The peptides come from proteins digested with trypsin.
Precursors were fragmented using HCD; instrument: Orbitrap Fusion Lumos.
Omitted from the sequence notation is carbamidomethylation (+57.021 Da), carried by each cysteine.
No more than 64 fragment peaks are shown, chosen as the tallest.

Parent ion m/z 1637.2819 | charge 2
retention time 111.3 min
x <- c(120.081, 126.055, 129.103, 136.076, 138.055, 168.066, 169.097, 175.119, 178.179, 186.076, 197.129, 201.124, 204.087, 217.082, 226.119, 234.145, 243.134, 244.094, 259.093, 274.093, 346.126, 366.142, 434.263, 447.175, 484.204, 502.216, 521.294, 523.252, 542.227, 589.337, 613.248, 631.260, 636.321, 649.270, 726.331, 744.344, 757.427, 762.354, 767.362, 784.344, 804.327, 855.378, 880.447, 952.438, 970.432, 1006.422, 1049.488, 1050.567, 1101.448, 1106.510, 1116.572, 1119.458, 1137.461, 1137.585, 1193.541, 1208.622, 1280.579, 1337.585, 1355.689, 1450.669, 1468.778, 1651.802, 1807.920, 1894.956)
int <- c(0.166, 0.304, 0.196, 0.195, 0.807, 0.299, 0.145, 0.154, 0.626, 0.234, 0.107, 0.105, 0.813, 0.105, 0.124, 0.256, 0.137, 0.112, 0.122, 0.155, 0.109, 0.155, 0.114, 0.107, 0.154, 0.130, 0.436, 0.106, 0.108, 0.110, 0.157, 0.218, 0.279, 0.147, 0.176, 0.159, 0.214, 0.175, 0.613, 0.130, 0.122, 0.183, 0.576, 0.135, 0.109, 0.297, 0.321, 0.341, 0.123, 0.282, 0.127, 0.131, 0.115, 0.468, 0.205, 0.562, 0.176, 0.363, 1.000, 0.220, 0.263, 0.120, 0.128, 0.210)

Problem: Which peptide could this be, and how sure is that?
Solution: TTTSEELEDMLESGNPAIFASGIIMDSSISK
Confidence: firm, 99%

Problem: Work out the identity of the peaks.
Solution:
* 120.08 = immonium F
* 129.10 = y1-H2O
* 169.10 = internal PA
* 201.12 = internal SI
* 217.08 = internal SE
* 234.15 = y2
* 243.13 = internal EL
* 259.09 = internal EE
* 346.13 = internal SEE
* 434.26 = y4
* 447.18 = internal TSEE
* 502.22 = b5-H2O
* 521.29 = y5
* 631.26 = b6-H2O
* 636.32 = y6
* 649.27 = b6
* 744.34 = b7-H2O
* 762.35 = b7
* 767.36 = y7
* 880.45 = y8
* 1006.42 = b9
* 1119.46 = b10-H2O
* 1137.46 = b10
* 1137.59 = y11
* 1208.62 = y12
* 1355.69 = y13
* 1468.78 = y14
* 1807.92 = y18
* 1894.96 = y19